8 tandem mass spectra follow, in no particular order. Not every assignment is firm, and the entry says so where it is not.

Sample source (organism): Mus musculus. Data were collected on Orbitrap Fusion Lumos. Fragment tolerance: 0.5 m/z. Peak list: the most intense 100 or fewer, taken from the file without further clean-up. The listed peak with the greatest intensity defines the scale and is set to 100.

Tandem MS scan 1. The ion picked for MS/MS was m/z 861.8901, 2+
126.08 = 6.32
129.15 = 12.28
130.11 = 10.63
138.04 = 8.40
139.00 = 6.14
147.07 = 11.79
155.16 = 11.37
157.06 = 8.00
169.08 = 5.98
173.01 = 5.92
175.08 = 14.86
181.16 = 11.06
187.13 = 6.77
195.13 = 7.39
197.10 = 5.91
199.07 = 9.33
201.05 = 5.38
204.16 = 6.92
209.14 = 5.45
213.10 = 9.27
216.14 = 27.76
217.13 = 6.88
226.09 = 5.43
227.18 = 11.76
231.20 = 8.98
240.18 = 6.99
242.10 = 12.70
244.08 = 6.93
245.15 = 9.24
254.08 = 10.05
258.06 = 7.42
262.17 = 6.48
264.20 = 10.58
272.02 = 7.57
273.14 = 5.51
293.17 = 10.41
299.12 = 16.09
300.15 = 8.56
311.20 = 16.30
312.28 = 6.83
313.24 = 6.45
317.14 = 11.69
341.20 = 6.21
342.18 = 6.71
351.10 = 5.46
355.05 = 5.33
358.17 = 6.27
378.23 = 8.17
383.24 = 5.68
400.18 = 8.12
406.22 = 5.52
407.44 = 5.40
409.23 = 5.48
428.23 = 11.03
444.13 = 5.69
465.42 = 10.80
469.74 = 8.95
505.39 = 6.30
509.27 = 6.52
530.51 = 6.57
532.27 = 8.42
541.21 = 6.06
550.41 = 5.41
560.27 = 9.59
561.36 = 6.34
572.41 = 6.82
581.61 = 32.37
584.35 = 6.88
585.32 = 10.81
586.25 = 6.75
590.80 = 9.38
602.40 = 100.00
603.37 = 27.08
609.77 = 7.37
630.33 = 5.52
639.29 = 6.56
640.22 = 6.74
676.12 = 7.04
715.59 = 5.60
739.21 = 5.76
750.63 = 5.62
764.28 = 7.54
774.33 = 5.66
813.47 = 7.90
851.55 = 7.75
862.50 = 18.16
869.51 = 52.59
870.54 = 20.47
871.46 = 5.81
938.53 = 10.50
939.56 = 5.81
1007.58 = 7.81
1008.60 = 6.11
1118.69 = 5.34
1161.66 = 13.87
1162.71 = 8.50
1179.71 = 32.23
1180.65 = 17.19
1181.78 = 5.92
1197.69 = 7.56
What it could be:
  SQTEPGSS(ph)PGIPSGVSR (95%)
Elemental formula: C67H112N21O30P
Monoisotopic mass: 1721.7622 Da
Mass error: +2.0 ppm
Intensity explained: 41%
Annotated peaks:
175.08 y(1)
199.07 b(2)-NH3
216.14 b(2)
244.08 y(2)-H2O
245.15 y(2)-NH3
262.17 y(2)
299.12 b(3)-H2O
317.14 b(3)
400.18 y(4)-H2O
428.23 b(4)-H2O
469.74 y(10)-H3PO4++
505.39 y(5)
584.35 y(6)-H2O
585.32 y(6)-NH3
590.80 y(12)++ or y(13)-H3PO4++
602.40 y(6)
603.37 y(6) 13C
639.29 y(13)++
715.59 y(7)
851.55 y(9)-H2O
869.51 y(9)
870.54 y(9) 13C
938.53 y(10)-H3PO4
939.56 y(10)-H3PO4 13C
1179.71 y(13)-H3PO4

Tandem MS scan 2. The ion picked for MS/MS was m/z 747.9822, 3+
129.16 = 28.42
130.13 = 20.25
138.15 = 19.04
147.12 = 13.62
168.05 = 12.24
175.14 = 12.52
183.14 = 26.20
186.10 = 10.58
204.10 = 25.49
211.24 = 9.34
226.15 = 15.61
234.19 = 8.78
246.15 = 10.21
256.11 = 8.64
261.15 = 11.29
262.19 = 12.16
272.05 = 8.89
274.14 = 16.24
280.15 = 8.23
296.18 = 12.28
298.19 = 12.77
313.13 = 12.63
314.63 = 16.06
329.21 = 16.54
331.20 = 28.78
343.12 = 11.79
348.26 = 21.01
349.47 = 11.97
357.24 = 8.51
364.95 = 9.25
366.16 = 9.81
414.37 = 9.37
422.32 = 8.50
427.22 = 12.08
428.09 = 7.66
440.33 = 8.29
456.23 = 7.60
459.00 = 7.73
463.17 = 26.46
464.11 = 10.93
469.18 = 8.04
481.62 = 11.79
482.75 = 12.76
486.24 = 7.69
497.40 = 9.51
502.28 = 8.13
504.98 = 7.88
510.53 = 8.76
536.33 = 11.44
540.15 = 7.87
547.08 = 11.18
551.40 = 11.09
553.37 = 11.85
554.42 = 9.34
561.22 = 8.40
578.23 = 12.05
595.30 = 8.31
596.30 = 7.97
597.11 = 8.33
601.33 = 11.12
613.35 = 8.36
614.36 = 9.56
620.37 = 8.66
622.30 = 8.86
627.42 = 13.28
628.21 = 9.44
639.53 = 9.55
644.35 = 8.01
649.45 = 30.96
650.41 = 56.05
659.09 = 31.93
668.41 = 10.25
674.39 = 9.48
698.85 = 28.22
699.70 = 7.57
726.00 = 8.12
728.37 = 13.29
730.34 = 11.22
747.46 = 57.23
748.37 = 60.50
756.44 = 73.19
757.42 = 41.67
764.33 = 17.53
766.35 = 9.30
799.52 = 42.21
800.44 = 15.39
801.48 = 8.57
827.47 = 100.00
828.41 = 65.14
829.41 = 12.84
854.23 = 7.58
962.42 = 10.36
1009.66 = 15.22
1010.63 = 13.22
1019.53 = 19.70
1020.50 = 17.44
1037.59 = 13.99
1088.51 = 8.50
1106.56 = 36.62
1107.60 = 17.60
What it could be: none found

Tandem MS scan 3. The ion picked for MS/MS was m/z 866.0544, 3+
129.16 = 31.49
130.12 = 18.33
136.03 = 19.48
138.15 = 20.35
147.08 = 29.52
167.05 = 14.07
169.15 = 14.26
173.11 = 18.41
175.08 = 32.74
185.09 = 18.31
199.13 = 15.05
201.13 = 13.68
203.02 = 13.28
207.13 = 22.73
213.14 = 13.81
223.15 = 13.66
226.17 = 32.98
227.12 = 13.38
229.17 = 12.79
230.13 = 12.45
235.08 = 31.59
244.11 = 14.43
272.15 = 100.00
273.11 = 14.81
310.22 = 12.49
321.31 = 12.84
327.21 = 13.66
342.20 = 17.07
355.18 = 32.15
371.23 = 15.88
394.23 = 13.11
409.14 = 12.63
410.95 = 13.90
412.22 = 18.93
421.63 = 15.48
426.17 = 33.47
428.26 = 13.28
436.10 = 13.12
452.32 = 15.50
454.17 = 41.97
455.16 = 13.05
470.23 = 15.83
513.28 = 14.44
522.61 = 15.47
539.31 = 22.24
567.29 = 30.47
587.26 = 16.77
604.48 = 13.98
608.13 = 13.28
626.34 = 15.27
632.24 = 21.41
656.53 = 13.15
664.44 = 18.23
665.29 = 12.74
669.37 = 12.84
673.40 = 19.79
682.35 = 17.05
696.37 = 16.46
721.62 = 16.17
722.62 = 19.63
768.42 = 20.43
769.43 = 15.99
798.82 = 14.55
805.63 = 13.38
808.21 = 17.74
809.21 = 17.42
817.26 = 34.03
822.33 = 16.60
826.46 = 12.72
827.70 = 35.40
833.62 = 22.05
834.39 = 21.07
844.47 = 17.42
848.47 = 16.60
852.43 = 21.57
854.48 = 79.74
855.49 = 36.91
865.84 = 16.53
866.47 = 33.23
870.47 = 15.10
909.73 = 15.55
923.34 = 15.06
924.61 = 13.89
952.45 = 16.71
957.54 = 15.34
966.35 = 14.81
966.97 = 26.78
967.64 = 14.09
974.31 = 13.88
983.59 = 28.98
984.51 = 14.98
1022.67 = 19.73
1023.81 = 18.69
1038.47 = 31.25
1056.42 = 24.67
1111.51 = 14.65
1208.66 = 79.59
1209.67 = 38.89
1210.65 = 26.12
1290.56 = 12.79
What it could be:
  DGGSHIDSTVSPHPQEPMLTAS(ph)PR (95%)
Elemental formula: C105H167N32O41PS
Monoisotopic mass: 2595.1425 Da
Mass error: -0.4 ppm
Intensity explained: 39%
Annotated peaks:
173.11 b(2)
175.08 y(1)
272.15 y(2)
412.22 y(4)-H3PO4
426.17 a(5)
454.17 b(5)
455.16 b(5) 13C
513.28 y(5)-H3PO4
539.31 a(6)
567.29 b(6)
626.34 y(6)-H3PO4
682.35 b(7)
722.62 y(12)++
827.70 y(23)+++
833.62 parent-H3PO4+++
854.48 y(8)-H3PO4
855.49 y(8)-H3PO4 13C
952.45 y(8)
983.59 y(9)-H3PO4
984.51 y(9)-H3PO4 13C
1038.47 b(11)-H2O
1056.42 b(11)
1111.51 y(10)-H3PO4
1208.66 y(11)-H3PO4
1209.67 y(11)-H3PO4 13C
1290.56 b(13)

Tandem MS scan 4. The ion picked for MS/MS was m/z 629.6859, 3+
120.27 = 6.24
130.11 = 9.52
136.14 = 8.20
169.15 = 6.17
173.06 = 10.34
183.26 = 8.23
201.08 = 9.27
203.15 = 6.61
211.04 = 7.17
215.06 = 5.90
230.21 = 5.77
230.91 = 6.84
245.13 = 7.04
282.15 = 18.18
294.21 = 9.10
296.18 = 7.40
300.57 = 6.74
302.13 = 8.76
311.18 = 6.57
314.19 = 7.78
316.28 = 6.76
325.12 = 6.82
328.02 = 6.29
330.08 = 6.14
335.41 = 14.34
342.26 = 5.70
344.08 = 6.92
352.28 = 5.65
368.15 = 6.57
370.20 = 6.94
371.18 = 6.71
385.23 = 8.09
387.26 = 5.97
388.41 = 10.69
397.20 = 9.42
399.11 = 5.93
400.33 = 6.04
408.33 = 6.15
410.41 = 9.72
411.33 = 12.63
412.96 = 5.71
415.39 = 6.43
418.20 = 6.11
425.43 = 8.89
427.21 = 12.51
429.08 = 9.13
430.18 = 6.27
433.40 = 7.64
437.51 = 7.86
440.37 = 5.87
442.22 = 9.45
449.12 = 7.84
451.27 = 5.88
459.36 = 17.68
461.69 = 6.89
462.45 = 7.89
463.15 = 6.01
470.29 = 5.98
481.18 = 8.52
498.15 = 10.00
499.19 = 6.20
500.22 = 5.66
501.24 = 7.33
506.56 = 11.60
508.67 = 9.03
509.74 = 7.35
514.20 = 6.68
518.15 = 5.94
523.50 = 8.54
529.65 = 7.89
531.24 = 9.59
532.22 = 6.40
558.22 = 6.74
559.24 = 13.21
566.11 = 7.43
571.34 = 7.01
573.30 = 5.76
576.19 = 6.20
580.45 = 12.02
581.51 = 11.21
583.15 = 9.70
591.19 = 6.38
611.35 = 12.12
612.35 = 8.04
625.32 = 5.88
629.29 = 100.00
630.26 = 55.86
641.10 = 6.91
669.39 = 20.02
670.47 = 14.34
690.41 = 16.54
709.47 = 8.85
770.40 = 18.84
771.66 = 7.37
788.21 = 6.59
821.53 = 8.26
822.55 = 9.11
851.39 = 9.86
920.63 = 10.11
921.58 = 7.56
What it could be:
  LSPLPS(ph)LMVVTPLAQIK (35%)
  LSPLPSLMVVT(ph)PLAQIK (35%)
  LS(ph)PLPSLMVVTPLAQIK (25%)
The site of the modification is ambiguous.
Annotated peaks under the best match:
230.21 y(4)++
388.41 y(3)
411.33 b(4)
451.27 b(8)-H2O++
459.36 y(4)
669.39 y(6)
690.41 y(12)++ or b(7)-H3PO4
770.40 y(7)

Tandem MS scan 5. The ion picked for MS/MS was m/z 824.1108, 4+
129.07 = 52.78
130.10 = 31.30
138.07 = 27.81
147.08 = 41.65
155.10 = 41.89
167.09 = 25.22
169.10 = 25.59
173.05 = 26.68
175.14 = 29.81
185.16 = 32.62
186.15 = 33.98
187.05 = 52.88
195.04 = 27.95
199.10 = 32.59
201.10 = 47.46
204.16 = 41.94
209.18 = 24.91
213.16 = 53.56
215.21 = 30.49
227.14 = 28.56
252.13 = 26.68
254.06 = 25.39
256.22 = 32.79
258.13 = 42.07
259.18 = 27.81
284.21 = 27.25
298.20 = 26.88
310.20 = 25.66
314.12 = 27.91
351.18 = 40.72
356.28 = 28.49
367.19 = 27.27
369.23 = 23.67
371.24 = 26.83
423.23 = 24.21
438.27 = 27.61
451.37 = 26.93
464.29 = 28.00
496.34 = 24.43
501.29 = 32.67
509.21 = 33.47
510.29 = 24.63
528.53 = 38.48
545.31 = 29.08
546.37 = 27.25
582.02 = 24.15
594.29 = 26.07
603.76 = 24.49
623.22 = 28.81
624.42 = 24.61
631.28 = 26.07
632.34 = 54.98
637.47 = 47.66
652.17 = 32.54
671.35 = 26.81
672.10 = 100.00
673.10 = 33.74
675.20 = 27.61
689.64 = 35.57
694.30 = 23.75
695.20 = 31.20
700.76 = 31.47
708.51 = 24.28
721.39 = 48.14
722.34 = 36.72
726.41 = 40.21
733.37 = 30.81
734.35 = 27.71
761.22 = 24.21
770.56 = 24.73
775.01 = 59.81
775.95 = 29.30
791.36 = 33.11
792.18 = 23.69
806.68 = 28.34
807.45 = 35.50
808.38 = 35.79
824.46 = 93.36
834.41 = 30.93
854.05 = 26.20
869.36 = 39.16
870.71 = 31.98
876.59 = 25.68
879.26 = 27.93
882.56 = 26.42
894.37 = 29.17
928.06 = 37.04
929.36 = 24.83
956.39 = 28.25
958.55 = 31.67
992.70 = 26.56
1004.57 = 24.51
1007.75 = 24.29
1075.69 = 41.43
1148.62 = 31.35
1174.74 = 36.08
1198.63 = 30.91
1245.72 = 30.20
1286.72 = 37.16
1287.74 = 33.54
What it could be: not identified

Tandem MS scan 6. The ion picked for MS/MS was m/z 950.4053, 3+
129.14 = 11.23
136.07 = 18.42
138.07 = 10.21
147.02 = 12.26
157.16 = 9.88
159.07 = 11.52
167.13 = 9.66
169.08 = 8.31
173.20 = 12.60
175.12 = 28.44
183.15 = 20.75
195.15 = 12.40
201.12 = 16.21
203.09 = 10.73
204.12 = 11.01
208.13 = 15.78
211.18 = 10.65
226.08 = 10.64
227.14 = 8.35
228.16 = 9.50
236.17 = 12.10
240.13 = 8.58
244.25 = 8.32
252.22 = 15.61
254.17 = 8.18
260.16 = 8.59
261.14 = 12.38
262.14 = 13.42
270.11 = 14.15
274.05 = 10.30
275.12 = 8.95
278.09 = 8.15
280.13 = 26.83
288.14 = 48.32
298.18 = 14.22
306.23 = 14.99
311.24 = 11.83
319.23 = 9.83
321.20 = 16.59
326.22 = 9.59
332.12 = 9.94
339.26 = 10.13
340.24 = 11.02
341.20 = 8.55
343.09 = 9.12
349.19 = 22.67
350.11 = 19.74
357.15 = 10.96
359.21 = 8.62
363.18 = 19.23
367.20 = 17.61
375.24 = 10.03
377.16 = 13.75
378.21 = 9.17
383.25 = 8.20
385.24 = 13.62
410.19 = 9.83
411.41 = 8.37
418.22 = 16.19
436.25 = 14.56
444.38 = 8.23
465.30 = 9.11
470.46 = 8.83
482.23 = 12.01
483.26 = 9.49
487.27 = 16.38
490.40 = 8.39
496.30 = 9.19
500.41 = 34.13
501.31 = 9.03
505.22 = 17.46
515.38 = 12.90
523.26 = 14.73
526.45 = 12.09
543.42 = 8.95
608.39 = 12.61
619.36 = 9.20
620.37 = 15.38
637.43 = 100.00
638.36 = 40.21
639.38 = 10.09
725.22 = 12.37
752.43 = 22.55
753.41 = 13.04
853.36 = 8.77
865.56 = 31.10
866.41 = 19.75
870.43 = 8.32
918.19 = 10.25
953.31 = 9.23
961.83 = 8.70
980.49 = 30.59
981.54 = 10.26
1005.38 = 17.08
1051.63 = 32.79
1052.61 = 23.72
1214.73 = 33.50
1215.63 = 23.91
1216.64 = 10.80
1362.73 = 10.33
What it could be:
  SSMASS(ph)PISSISADSFYADIDHHTSR (55%)
  SSMASSPIS(ph)SISADSFYADIDHHTSR (20%)
  SSMASSPISS(ph)ISADSFYADIDHHTSR (10%)
  SSMASSPISSIS(ph)ADSFYADIDHHTSR (5%)
The site of the modification is ambiguous.
Annotated peaks under the best match:
136.07 immonium Y
157.16 b(2)-H2O or y(1)-H2O
175.12 b(2) or y(1)
244.25 y(2)-H2O
262.14 y(2)
288.14 b(3)-H2O
306.23 b(3)
359.21 b(4)-H2O
363.18 y(3)
377.16 b(4)
500.41 y(4)
501.31 y(4) 13C
619.36 y(5)-H2O
620.37 y(5)-NH3
637.43 y(5)
638.36 y(5) 13C
752.43 y(6)
753.41 y(6) 13C
865.56 y(7)
866.41 y(7) 13C
961.83 y(17)++
980.49 y(8)
981.54 y(8) 13C
1005.38 y(18)++
1051.63 y(9)
1052.61 y(9) 13C
1214.73 y(10)

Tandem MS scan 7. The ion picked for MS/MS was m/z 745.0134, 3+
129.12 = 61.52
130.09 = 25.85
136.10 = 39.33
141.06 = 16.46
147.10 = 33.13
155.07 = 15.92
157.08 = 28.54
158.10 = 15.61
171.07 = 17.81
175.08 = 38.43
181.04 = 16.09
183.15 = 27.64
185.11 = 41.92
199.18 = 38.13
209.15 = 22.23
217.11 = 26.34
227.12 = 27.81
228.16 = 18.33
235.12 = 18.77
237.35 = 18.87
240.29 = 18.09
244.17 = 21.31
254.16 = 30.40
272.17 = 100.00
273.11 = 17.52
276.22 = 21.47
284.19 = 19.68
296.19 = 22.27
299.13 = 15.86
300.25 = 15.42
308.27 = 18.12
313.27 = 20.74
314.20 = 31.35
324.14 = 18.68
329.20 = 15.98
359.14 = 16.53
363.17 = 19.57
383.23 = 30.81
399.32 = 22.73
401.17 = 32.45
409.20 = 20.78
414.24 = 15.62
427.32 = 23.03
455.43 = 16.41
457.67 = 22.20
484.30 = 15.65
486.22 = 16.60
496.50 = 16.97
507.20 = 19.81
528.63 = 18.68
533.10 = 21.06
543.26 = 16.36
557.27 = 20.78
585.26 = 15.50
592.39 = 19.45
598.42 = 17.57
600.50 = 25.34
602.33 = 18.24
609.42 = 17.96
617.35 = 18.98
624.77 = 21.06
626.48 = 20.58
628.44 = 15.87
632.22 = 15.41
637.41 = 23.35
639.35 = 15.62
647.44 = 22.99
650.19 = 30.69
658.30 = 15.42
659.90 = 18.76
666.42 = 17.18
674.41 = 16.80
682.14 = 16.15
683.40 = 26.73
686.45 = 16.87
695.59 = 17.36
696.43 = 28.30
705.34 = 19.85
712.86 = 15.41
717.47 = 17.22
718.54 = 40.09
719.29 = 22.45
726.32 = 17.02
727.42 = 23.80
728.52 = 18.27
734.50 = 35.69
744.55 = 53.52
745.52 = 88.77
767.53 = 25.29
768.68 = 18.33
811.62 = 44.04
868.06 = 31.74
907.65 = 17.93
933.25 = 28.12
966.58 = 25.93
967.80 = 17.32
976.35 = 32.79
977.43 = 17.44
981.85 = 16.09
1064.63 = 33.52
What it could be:
  SPSEISVHVGIDDTSRNS(ph)PR (75%)
  SPSEISVHVGIDDTS(ph)RNSPR (10%)
  SPSEIS(ph)VHVGIDDTSRNSPR (5%)
  SPSEISVHVGIDDT(ph)SRNSPR (5%)
The site of the modification is ambiguous.
Annotated peaks under the best match:
157.08 a(2) or y(1)-H2O
175.08 y(1)
185.11 b(2)
244.17 a(3)
254.16 y(2)-H2O or b(3)-H2O
272.17 y(2) or b(3)
401.17 b(4)
718.54 y(13)-H3PO4++
719.29 b(14)++
767.53 y(13)++
811.62 y(15)-H3PO4++
868.06 y(16)-H3PO4++

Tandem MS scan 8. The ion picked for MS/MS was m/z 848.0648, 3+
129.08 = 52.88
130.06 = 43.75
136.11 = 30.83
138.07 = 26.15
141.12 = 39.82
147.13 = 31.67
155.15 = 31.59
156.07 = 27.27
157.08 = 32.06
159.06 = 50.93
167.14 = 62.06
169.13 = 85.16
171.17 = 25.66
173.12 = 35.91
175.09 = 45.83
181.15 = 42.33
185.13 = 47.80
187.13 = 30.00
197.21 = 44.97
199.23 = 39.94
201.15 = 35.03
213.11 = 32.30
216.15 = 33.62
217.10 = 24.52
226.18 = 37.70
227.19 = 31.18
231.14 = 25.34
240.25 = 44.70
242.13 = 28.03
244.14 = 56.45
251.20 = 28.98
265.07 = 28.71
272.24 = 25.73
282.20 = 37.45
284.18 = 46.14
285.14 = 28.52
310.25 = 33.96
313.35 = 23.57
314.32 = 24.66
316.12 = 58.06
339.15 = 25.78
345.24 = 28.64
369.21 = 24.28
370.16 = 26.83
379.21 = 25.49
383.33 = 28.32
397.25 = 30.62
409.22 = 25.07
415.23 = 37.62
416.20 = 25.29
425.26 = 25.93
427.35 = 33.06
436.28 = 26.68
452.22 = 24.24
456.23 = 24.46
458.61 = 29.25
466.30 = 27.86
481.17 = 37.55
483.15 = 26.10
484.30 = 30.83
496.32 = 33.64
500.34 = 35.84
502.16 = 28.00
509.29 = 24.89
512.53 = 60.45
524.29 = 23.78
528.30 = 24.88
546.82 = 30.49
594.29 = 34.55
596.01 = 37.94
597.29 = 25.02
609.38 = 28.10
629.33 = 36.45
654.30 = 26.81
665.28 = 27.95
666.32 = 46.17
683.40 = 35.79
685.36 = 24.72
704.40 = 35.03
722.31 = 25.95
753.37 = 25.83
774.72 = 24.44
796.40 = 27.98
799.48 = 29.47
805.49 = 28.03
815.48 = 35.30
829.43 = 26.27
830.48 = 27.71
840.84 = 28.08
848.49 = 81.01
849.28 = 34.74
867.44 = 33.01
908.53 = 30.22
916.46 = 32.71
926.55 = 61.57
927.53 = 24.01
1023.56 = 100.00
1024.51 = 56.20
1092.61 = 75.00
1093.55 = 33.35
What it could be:
  AGGGPGSQALAGDSLIPS(ph)PSLEESHK (95%)
Elemental formula: C104H169N30O42P
Monoisotopic mass: 2541.1748 Da
Mass error: -0.9 ppm
Intensity explained: 22%
Annotated peaks:
129.08 b(2)
147.13 y(1)
284.18 y(2)
369.21 a(6)
379.21 b(6)-H2O
397.25 b(6)
456.23 a(7)
466.30 b(7)-H2O
483.15 y(4)-NH3
484.30 b(7)
500.34 y(4)
502.16 y(13)+++
629.33 y(5)
665.28 b(9)-H2O
683.40 b(9)
796.40 b(10)
805.49 y(24)+++
815.48 parent-H3PO4+++
829.43 y(7)
867.44 b(11)
926.55 y(8)
927.53 y(8) 13C
1092.61 y(10)-H3PO4